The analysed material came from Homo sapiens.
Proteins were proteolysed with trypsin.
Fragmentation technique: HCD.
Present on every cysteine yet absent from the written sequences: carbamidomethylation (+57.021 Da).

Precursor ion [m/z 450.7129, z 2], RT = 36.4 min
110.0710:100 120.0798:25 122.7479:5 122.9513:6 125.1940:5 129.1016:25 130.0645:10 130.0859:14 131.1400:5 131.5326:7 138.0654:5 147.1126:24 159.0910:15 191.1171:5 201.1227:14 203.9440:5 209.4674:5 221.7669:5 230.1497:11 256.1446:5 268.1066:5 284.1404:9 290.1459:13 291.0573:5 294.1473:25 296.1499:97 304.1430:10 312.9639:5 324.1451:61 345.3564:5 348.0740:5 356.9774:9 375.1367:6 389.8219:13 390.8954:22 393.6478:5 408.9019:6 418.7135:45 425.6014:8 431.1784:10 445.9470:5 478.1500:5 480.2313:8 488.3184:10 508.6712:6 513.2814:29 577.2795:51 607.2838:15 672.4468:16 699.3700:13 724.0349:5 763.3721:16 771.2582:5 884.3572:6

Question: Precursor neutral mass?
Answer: From (m/z − 1.00728) × 2 we get 899.411 Da.

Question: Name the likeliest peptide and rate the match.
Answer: HWPWM[Oxidation]K
Probability correct: 99%
Not ruled out: n/a

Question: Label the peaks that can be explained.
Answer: 110.0710 -> imm(H) | 129.1016 -> y1-H2O | 130.0859 -> y1-NH3 | 147.1126 -> y1 | 159.0910 -> imm(W) | 230.1497 -> y2-CH4SO | 256.1446 -> int WP-CO | 284.1404 -> int WP | 294.1473 -> y2 | 296.1499 -> a2 | 304.1430 -> b4++ | 324.1451 -> b2 | 418.7135 -> p-CH4SO++ | 431.1784 -> int PWM[Oxidation] | 480.2313 -> y3 | 513.2814 -> y4-CH4SO | 577.2795 -> y4 | 607.2838 -> b4 | 763.3721 -> y5